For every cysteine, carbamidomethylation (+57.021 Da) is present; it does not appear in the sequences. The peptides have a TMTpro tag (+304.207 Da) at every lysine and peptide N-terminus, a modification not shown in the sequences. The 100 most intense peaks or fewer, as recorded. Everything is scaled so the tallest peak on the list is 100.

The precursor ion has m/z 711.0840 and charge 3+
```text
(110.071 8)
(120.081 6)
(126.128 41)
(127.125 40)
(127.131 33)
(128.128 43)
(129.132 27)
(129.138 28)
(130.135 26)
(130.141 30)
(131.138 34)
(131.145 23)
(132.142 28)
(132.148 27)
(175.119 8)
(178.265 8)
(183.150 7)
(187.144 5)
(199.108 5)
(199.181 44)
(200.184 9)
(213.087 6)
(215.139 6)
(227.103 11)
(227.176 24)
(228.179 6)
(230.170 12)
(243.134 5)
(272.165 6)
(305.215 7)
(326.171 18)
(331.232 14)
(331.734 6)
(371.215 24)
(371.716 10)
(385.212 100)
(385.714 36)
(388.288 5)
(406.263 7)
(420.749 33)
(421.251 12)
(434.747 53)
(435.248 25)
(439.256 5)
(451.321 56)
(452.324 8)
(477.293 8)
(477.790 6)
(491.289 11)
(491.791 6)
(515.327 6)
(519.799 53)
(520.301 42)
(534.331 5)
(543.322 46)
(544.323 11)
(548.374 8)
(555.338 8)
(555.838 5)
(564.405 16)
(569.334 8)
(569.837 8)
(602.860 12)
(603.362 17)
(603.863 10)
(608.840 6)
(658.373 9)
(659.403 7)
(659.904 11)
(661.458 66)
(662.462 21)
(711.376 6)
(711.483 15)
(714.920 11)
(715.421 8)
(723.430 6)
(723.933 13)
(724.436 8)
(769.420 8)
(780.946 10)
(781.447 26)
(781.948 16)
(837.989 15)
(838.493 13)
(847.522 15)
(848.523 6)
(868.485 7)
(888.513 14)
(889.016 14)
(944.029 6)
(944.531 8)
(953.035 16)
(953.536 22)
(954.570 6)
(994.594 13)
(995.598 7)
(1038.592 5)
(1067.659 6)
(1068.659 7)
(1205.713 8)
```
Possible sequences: {"THPEVIGVFGEPLK": "99%"}
Mods: only the fixed ones; Calculated monoisotopic mass: 2130.2334 Da; Precursor error: -1.5 ppm; Matched intensity: 65%; Bond coverage: 11 of 13; Species: Mus musculus; Measured neutral mass: 2130.230 Da; Order not shown by the fragments: P3-E4, G10-E11
Peak assignments: b4++ (385.212), y3 (661.458), y1 (451.321), b7++ (519.799), b5++ (434.747), b2 (543.322), tag reporter (128.128), b7++ M+1 (520.301), tag reporter (126.128), tag reporter (127.125), b4++ M+1 (385.714), tag reporter (131.138), tag reporter (127.131), tag reporter (130.141), tag reporter (129.138), tag reporter (132.142), tag reporter (129.132), tag reporter (132.148), tag reporter (130.135), b5++ M+1 (435.248), tag reporter (131.145), y3 M+1 (662.462), int PEV (326.171), y2 (564.405), y5 (847.522), y3++ (331.232), y6 (994.594), b6++ (491.289), b2 M+1 (544.323), int PE (227.103), H immonium (110.071), b4 (769.420), y1 M+1 (452.324), b8++ (569.334), b8++ M+1 (569.837), intact tag (305.215), b5 (868.485), y6 M+1 (995.598), b1 (406.263), b2++ (272.165), a2 (515.327), y5 M+1 (848.523), b6++ M+1 (491.791), y3++ M+1 (331.734), F immonium (120.081), int PE-CO (199.108), int PEVI (439.256), b7 (1038.592)

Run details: Origin (species): Mus musculus. The sample: material: heart. Digested with trypsin. The spectra come from Orbitrap Fusion Lumos, and fragmentation was by HCD.